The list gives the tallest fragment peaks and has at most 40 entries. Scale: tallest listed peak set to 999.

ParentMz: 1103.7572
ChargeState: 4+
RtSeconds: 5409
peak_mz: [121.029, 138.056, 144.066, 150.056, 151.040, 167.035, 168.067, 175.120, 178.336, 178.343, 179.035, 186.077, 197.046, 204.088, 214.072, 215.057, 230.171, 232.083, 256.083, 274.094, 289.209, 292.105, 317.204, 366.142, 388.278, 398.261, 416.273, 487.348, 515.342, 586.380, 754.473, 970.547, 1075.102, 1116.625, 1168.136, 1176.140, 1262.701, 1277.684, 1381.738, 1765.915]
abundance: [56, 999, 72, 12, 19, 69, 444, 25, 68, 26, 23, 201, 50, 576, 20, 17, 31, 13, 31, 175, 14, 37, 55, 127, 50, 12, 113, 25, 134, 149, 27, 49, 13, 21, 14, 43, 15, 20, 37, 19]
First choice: (tmt)-SVVAPATDGGLNLTSTFLR plus an N-glycan near 2264 Da; its composition is open
Estimated probability: 0.90
Competing matches: nothing close
Observed mass: 4411.000 Da
Assigned peaks:
* 138.06 = ox HexNAc fragment
* 144.07 = ox HexNAc fragment
* 168.07 = ox HexNAc-2H2O
* 175.12 = y1
* 186.08 = ox HexNAc-H2O
* 204.09 = ox HexNAc
* 230.17 = whole tag
* 289.21 = a1
* 317.20 = b1
* 366.14 = ox HexHexNAc
* 388.28 = a2
* 398.26 = b2-H2O
* 416.27 = b2
* 487.35 = a3
* 515.34 = b3
* 586.38 = b4
* 754.47 = b6
* 970.55 = b8
* 1176.14 = Y1++
* 1277.68 = Y2++

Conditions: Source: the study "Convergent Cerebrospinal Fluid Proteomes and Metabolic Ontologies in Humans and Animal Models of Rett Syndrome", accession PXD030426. The study's record names Homo sapiens and Rattus norvegicus. The sample was digested using trypsin. Precursors were fragmented using HCD; instrument: Orbitrap Fusion Lumos.